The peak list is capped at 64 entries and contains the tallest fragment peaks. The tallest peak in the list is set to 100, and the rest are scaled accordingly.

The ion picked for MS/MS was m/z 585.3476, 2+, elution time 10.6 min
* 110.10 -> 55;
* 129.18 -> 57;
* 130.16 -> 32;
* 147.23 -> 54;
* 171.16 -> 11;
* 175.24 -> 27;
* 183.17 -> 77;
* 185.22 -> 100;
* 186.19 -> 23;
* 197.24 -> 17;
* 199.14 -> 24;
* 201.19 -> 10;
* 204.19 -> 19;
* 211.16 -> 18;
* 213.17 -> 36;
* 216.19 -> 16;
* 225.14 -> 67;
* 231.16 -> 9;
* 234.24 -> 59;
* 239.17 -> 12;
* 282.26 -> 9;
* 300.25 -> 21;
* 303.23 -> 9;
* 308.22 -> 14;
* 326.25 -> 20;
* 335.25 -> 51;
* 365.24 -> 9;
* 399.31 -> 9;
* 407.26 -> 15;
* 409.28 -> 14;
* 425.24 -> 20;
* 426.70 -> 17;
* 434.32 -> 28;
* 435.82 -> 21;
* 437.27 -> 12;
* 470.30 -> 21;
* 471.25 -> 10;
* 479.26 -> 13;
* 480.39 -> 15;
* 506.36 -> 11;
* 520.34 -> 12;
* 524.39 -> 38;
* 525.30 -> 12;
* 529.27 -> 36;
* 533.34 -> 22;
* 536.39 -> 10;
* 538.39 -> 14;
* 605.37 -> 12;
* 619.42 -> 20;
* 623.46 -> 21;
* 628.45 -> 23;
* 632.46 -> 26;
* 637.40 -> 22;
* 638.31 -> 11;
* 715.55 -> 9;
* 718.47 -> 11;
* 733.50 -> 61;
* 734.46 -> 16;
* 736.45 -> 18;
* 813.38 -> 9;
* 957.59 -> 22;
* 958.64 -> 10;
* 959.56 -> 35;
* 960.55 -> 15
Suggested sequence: LVSHTVVVTSK
Confidence: firm
Precursor mass error: -0.8 ppm | Cleavages seen: 10 of 10 | Specificity: one end was not made by the enzyme | Residues whose order the peaks leave open: none
Annotation:
  147.23 y(1)
  234.24 y(2)
  335.25 y(3)
  434.32 y(4)
  533.34 y(5)
  632.46 y(6)
  733.50 y(7)
  435.82 y(8)²⁺
  957.59 y(9)
  529.27 y(10)²⁺
  213.17 b(2)
  300.25 b(3)
  437.27 b(4)
  538.39 b(5)
  637.40 b(6)
  736.45 b(7)
  129.18 y(1)-H2O
  216.19 y(2)-H2O
  282.26 b(3)-H2O
  520.34 b(5)-H2O
  619.42 b(6)-H2O
  718.47 b(7)-H2O
  185.22 a(2)
  409.28 a(4)
  110.10 imm(H)
  638.31 b(6) M+1
  734.46 y(7) M+1
  958.64 y(9) M+1

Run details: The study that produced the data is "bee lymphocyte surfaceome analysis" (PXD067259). Sample source (organism): Apis mellifera. Experimental condition: material: hemocytes; extract: cell-surface tryptic shaving peptides. The protease here was trypsin. Data were collected with HCD fragmentation on Orbitrap Exploris 240. MS2 resolution: low (0.5 m/z tolerance).